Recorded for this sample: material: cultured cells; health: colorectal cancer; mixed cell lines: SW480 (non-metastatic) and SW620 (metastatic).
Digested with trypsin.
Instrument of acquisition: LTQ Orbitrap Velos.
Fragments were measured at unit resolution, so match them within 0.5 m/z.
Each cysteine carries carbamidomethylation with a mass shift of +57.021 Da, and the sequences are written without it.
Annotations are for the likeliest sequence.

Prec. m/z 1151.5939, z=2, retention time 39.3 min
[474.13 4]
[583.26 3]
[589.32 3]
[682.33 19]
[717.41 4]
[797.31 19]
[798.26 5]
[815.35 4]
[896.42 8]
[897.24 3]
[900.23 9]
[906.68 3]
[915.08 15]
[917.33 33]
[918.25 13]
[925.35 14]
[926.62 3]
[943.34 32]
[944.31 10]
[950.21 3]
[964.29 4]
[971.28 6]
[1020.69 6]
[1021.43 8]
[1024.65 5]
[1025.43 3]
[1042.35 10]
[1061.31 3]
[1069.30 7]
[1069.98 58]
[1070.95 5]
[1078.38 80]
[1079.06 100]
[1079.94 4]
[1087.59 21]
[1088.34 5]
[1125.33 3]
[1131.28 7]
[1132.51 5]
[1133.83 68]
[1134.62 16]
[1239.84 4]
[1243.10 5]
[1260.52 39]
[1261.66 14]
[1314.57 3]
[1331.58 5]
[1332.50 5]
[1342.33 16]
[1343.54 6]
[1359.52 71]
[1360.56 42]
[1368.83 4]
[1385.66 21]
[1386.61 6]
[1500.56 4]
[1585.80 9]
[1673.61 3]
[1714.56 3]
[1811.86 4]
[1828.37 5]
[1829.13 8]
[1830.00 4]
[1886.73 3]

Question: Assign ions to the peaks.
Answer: y4 = 474.13; y5 = 589.32; y6 = 717.41; b8-17 = 900.23; b8 = 917.33; b8 isotope = 918.25; y8-18 = 925.35; y8 = 943.34; y8 isotope = 944.31; y9 = 1042.35; b19(2+) = 1078.38; b10 = 1131.28; b11 = 1260.52; b11 isotope = 1261.66; a12 = 1331.58; b12 = 1359.52; b12 isotope = 1360.56; y12 = 1385.66; y12 isotope = 1386.61; y13 = 1500.56; b14 = 1585.80; b16-17 = 1811.86

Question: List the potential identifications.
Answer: NRFGAQQDTIEVPEKDLVDK
Estimated confidence: 99%

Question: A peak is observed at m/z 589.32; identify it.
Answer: m/z 589.32 represents y5, namely the last 5 residues (DLVDK), charge 1+.

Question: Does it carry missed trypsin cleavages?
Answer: 2, on the C-terminal side of R2 and K15.

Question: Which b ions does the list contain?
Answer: b8, b10, b11, b12, b14 and b19.